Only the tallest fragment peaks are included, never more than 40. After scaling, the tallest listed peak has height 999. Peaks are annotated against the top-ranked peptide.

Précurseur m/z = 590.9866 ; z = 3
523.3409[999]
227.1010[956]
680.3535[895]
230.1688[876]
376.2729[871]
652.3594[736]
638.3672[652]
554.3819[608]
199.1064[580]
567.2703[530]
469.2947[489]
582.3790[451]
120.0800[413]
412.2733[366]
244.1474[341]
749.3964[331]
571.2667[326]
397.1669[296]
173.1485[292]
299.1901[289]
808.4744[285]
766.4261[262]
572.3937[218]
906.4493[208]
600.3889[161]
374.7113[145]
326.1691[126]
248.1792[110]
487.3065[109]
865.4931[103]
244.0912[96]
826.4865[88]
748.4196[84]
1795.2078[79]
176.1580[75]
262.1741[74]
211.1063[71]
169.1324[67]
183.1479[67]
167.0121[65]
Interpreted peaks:
376.2729	y1 +K[TMT6plex]
523.3409	y2 +F
262.1741	y2++
638.3672	y3 +D
766.4261	y4 +Q
865.4931	y5 +V
397.1669	b1 +[TMT6plex]-S[Phospho]
567.2703	b3 +IG
680.3535	b4 +I
906.4493	b6 +PE
748.4196	y4-H2O
749.3964	y4-NH3
374.7113	y4-H2O++
412.2733	b2-H3PO4
469.2947	b3-H3PO4
582.3790	b4-H3PO4
808.4744	b6-H3PO4
652.3594	a4
199.1064	internal PE-CO
227.1010	internal PE
244.0912	internal QD
326.1691	internal PEV
120.0800	imm F
230.1688	tag ion
Ranking:
1. [TMT6plex]-S[Phospho]IGIPEVQDFK[TMT6plex] (99%)
Modifications: a TMT 6/10/11-plex tag on the N-terminus, phosphorylation on S1 and a TMT 6/10/11-plex tag on K11
Calculated mass: 1769.9370 Da
Matched intensity: 79%
Species: Homo sapiens
Stretches of unproven order: I2-G3, P5-E6

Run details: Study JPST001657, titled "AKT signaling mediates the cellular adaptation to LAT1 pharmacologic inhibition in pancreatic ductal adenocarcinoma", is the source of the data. Sample from Homo sapiens. The proteins underwent trypsin digestion. Mass spectrometer: Q Exactive.